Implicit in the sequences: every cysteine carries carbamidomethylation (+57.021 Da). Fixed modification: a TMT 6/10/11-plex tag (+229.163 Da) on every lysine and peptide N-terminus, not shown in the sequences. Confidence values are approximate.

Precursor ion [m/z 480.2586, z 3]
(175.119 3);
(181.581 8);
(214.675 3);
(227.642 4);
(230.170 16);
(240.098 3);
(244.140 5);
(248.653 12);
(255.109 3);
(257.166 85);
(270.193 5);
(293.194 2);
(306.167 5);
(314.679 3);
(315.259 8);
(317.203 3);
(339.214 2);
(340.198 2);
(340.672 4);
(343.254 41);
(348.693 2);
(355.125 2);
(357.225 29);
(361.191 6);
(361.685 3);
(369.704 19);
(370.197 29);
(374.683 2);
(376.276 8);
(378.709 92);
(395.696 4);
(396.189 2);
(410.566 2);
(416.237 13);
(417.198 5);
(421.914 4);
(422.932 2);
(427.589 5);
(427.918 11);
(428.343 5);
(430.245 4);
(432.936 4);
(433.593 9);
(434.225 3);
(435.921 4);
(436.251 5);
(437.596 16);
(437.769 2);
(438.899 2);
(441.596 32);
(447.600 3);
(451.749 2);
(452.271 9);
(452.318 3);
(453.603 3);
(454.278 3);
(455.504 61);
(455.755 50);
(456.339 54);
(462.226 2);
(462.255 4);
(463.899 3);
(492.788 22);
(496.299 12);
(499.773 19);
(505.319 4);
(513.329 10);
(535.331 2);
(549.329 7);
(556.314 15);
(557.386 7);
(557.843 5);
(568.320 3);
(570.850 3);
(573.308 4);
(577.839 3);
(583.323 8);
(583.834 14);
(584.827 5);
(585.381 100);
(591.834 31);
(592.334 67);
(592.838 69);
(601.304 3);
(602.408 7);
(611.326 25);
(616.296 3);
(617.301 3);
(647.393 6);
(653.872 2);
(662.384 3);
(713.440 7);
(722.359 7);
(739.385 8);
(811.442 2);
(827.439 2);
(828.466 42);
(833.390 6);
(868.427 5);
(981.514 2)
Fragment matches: 175.12 is y1, 343.25 is b1, 456.34 is b2, 585.38 is b3, 713.44 is b4, 828.47 is b5, 492.79 is b6^2+, 549.33 is b7^2+, 244.14 is y2-H3PO4, 357.23 is y3-H3PO4, 513.33 is y4-H3PO4, 257.17 is y4-H3PO4^2+, 314.68 is y5-H3PO4^2+, 378.71 is y6-H3PO4^2+, 499.77 is y8-H3PO4^2+, 811.44 is b5-NH3, 315.26 is a1, 428.34 is a2, 557.39 is a3, 447.60 is precursor-H3PO4^3+, 270.19 is internal RL, 230.17 is whole tag
Sequence: LIEQDRLS(ph)R (almost certain)
PTMs: phosphorylation on S8; Molecular formula: C55[13C]4H105N17[15N]O21P; Calculated mass: 1437.7544 Da; Error: -0.3 ppm; Matched intensity: 44%; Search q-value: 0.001; From protein: Kelch domain-containing protein (PF3D7_1210600, Q8I5U3); Location: 1049-1057; Taxon: Plasmodium falciparum

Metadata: Taxonomy: Plasmodium falciparum 3D7. Protein cleavage by trypsin. The measurements used Orbitrap Eclipse as the mass spectrometer and CID for fragmentation.